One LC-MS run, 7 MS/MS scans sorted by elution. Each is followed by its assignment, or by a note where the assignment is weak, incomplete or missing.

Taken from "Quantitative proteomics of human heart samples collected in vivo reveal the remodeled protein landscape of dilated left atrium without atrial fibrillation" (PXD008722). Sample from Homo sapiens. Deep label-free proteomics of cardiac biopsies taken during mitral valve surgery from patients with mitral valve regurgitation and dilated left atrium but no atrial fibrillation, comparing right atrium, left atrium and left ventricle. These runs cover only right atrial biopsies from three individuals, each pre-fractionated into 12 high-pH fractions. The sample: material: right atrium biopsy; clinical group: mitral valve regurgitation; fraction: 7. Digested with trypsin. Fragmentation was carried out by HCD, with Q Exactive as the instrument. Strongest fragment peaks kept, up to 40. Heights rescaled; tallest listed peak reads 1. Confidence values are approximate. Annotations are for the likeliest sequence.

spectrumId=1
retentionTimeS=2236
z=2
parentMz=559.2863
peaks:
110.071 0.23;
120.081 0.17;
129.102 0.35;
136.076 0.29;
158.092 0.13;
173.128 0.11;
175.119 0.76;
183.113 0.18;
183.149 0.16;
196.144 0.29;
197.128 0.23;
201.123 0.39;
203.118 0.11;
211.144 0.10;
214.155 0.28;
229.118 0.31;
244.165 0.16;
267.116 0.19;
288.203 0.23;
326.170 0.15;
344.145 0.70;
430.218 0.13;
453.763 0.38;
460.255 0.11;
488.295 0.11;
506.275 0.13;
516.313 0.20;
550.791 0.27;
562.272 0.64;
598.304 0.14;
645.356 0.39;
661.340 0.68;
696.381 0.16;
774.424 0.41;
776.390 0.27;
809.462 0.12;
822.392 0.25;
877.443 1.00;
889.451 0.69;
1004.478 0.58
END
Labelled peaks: 175.119 is y1 | 344.145 is b3 | 889.451 is y7 | 661.340 is y5 | 562.272 is y4 | 1004.478 is y8 | 774.424 is y6 | 201.123 is a2 | 229.118 is b2 | 430.218 is y3-H2O | 158.092 is y1-NH3
Candidate peptides:
1) LDDLVNW(+15.99)AR | medium, 70%
2) something unlisted | very low, 30%

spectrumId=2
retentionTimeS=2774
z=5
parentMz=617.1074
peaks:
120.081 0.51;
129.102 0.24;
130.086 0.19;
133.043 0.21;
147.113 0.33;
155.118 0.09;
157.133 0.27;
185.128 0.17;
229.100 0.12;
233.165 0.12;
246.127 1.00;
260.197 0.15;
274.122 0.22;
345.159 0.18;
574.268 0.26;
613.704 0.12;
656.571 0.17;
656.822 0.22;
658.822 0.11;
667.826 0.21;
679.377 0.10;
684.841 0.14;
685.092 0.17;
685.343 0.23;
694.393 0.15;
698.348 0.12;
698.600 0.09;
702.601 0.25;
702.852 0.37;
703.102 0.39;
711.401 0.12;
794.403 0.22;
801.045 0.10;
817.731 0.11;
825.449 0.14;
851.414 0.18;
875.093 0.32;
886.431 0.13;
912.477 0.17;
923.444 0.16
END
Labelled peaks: 246.127 is a2 | 120.081 is Imm-F | 147.113 is y1 | 875.093 is y22^3+ | 157.133 is internal LA-CO | 129.102 is y1-H2O | 274.122 is b2 | 794.403 is y7 | 133.043 is a1 | 130.086 is y1-NH3 | 851.414 is y21^3+ | 345.159 is b3 | 185.128 is internal LA | 923.444 is y8 | 260.197 is y2 | 817.731 is y20^3+ | 679.377 is y6
Candidate peptides:
1) C(+57.02)LALATHDNPLRREEMHLEDSANFIK with an M+1 precursor | fairly high, 90%

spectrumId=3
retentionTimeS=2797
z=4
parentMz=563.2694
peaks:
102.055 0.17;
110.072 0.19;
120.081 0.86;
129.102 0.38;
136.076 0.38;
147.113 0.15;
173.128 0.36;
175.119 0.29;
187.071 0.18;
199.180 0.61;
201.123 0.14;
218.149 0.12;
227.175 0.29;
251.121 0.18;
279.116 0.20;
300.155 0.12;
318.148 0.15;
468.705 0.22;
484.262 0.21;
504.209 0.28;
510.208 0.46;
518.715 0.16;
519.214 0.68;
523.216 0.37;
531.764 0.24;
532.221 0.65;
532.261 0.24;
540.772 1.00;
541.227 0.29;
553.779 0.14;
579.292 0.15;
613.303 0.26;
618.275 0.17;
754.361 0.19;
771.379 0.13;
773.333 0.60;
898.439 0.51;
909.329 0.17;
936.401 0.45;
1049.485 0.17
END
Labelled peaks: 120.081 is b2-H2O^2+ | 773.333 is y6 | 936.401 is y7 | 136.076 is Imm-Y | 175.119 is y1 | 613.303 is y5 | 468.705 is y7^2+ | 484.262 is y4 | 110.072 is Imm-H | 754.361 is b6-NH3 | 618.275 is y10^2+ | 1049.485 is y8 | 102.055 is Imm-E | 771.379 is b6 | 300.155 is internal IEG
Candidate peptides:
1) QKGYFFIEGELYC(+57.02)ETHAR with an M+2 precursor | fairly high, 90%

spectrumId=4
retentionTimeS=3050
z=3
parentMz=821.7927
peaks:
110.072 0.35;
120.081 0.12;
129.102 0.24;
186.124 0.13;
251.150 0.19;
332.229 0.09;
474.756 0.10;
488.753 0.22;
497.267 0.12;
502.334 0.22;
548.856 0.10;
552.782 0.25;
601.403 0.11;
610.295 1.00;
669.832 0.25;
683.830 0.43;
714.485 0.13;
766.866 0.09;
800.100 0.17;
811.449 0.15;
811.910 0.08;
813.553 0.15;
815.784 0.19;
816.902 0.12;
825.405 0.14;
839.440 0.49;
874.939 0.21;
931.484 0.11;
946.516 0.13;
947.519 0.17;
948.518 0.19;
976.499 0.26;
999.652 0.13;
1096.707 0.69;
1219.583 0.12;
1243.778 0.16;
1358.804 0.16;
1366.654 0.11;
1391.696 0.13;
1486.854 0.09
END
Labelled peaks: 610.295 is b10^2+ | 1096.707 is y11 | 839.440 is b7 | 683.830 is b11^2+ | 110.072 is Imm-H | 976.499 is b8 | 552.782 is b9^2+ | 129.102 is y1-H2O | 488.753 is b8^2+ | 502.334 is y5 | 874.939 is b15^2+ | 815.784 is precursor-NH3^3+ | 251.150 is internal LH | 1358.804 is y13 | 1243.778 is y12 | 813.553 is y8 | 811.449 is a7 | 825.405 is b14^2+ | 186.124 is internal GK | 714.485 is y7 | 999.652 is y10 | 1219.583 is b10 | 120.081 is Imm-F | 601.403 is y6 | 931.484 is b16^2+ | 1366.654 is b11 | 548.856 is y11^2+ | 766.866 is b13-H2O^2+ | 1486.854 is y14 | 332.229 is y3
Candidate peptides:
1) TRTFYGLHQDFPSVVLVGLGKK with an M+1 precursor | high, 99%

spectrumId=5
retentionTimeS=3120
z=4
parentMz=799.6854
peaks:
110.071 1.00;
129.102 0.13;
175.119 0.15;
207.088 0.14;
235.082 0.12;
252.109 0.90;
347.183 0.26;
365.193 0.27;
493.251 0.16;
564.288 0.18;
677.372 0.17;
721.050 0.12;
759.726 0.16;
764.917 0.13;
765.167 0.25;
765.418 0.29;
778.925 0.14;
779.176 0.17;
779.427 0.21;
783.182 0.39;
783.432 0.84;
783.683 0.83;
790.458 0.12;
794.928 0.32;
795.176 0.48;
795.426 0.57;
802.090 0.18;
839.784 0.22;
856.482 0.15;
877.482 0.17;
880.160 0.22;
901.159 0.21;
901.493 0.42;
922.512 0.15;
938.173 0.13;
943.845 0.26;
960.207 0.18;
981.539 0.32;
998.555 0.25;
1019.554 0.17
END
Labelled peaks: 110.071 is Imm-H | 252.109 is b2 | 783.432 is precursor-CH4SO^4+ 13C | 783.683 is precursor-CH4SO^4+ 13C2 | 795.426 is precursor-NH3^4+ 13C2 | 795.176 is precursor-NH3^4+ 13C | 901.493 is y23^3+ 13C | 783.182 is precursor-CH4SO^4+ | 981.539 is y25^3+ | 794.928 is precursor-NH3^4+ | 765.418 is y26^4+ 13C2 | 365.193 is b3 | 347.183 is b3-H2O | 943.845 is y24^3+ | 765.167 is y26^4+ 13C | 839.784 is y21^3+ | 901.159 is y23^3+ | 802.090 is y20^3+ | 564.288 is b5 | 877.482 is y22^3+ | 1019.554 is y26^3+ | 677.372 is b6 | 493.251 is b4 | 175.119 is y1 | 764.917 is y26^4+ | 235.082 is b2-NH3 | 721.050 is y18^3+ | 790.458 is b7
Candidate peptides:
1) HNIQALLKDSIVQLC(+57.02)TARPERPM(+15.99)AFLR with an M+2 precursor | medium, 80%
2) something unlisted | very low, 20%

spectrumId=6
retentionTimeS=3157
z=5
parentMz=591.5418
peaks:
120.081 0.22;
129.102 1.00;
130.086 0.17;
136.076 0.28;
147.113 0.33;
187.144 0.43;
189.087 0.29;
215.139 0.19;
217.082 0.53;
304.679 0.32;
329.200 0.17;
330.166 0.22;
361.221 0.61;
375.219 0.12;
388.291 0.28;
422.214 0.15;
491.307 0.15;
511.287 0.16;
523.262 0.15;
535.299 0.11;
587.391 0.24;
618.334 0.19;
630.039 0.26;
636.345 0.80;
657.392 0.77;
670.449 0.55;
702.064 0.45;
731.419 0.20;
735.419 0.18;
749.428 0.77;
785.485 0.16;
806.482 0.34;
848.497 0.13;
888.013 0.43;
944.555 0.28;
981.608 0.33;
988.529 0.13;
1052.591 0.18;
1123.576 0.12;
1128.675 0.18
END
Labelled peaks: 129.102 is y1-H2O | 636.345 is b6 | 657.392 is y6 | 749.428 is b7 | 217.082 is internal SE | 702.064 is y18^3+ | 187.144 is a2 | 888.013 is y15^2+ | 806.482 is y14^2+ | 147.113 is y1 | 981.608 is y9 | 189.087 is internal SE-CO | 944.555 is y16^2+ | 136.076 is Imm-Y | 388.291 is y3 | 630.039 is y16^3+ | 330.166 is internal SEL | 120.081 is Imm-F | 731.419 is b7-H2O | 215.139 is b2 | 618.334 is b6-H2O | 1052.591 is y18^2+ | 1128.675 is y10 | 130.086 is y1-NH3 | 329.200 is y6^2+ | 785.485 is y7 | 511.287 is internal PGDLK | 491.307 is y9^2+ | 422.214 is internal LGHN | 523.262 is b5 | 848.497 is b8 | 375.219 is b7^2+
Candidate peptides:
1) TLGHNLLVSELYNQLKFPVKPGDLKK with an M+2 precursor | high, 99%

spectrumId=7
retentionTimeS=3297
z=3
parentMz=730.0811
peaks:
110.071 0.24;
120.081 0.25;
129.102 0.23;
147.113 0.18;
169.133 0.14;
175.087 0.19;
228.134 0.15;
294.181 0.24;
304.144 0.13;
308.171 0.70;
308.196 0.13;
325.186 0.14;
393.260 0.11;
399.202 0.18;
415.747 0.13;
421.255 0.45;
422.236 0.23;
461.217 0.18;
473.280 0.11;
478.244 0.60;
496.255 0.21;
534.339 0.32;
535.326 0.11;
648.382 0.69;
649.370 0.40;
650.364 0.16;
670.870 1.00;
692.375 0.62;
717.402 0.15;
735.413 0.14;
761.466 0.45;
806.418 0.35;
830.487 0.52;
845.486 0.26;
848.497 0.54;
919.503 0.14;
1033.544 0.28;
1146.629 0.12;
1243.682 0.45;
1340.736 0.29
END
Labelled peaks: 670.870 is y11^2+ | 308.171 is b3 | 648.382 is b6 | 692.375 is y5 | 478.244 is y3-H2O | 848.497 is b8 | 830.487 is b8-H2O | 761.466 is b7 | 1243.682 is y10 | 421.255 is b4 | 649.370 is internal PPLNLN | 806.418 is y6 | 534.339 is b5 | 1340.736 is y11 | 1033.544 is y8 | 120.081 is Imm-F | 110.071 is Imm-H | 294.181 is y2 | 422.236 is internal PPLN | 129.102 is y1-H2O | 496.255 is y3 | 147.113 is y1 | 399.202 is internal PVW(+15.99) | 228.134 is internal LN | 325.186 is internal PLN | 919.503 is y7 | 415.747 is b8-H2O^2+ | 308.196 is internal PPL | 1146.629 is y9 | 393.260 is a4 | 535.326 is internal PPLNL | 473.280 is b9^2+
Candidate peptides:
1) VAHILNISPPLNLNPVW(+15.99)FK | fairly high, 90%